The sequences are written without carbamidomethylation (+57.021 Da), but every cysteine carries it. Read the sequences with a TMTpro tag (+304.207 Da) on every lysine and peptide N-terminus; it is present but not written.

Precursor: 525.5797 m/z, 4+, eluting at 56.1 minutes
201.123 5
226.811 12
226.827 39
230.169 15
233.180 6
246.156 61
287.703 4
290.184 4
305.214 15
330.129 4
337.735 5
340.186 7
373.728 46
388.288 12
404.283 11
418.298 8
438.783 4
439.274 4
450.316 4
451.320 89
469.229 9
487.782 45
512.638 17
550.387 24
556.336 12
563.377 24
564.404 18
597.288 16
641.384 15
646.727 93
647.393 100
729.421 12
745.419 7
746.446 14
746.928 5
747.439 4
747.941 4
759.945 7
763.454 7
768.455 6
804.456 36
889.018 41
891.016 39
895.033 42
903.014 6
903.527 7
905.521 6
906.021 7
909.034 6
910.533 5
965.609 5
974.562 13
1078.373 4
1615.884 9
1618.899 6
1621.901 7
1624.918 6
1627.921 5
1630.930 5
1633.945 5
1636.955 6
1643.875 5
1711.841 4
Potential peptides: {"LRGDLDKEIK": "very high, 99%"}
PTMs: only the fixed ones
Calculated monoisotopic mass: 2098.2932 Da
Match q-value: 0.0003
Protein: TIGR03545 family protein (Bd2946, Q6MJ40)
Protein positions: 593-602
Neutral mass: 2098.290 Da
Order taken from the database: G3-D4, L5-D6, K7-E8
Identified fragments:
ion	m/z
b2(2+)	287.703
intact tag	305.214
b4(2+)	373.728
b1	418.298
y1	451.320
b6(2+)	487.782
b8(3+)	512.638
y4(2+)	563.377
y2	564.404
b4-17	729.421
b4	746.446
b8-17(2+)	759.945
y8(2+)	763.454
b8(2+)	768.455
b6	974.562

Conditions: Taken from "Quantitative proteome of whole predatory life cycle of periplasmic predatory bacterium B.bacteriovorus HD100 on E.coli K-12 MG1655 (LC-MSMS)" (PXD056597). This one is from Bdellovibrio bacteriovorus HD100. Sample details: strain: HD100 and K-12 MG1655; material: cell pellet; genotype: wild type; medium: Ca/HEPES buffer. Protein cleavage by trypsin. Which instrument? Orbitrap Fusion Lumos.